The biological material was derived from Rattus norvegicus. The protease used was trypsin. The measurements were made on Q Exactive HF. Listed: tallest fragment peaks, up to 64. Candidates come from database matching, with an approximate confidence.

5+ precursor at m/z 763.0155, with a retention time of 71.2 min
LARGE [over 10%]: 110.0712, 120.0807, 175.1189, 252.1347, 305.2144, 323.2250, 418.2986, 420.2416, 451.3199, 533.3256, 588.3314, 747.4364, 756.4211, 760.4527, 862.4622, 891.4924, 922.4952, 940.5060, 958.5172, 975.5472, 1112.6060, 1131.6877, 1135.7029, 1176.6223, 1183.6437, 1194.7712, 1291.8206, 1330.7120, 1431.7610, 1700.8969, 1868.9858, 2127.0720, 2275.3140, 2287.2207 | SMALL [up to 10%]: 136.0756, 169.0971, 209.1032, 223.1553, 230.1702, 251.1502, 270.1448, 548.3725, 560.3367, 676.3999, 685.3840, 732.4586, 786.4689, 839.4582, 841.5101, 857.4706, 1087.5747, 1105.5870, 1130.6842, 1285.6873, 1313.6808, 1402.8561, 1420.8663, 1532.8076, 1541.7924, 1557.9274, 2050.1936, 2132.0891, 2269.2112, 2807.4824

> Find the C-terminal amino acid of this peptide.
That is lysine (K).

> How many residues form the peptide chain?
25 residues.

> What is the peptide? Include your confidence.
[TMTpro]-LDLNMLSDSENPQHLELHEPPK[TMTpro]VDK[TMTpro]
Confidence: almost certain, 99%

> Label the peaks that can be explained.
110.0712 is immonium H, 305.2144 is intact tag, 418.2986 is b1, 451.3199 is y1, 533.3256 is b2, 732.4586 is a4, 760.4527 is b4, 841.5101 is int. PPK[TMTpro]VD, 891.4924 is b5, 1194.7712 is y5, 1291.8206 is y6, 1402.8561 is y7-H2O, 1420.8663 is y7, 1557.9274 is y8, 2050.1936 is y12, 2275.3140 is y14, 2807.4824 is y19

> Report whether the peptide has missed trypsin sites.
1 found, after K22.

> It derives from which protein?
Protein piccolo (Pclo, Q9JKS6), residues 4534 to 4558.

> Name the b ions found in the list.
b1, b2, b4 and b5.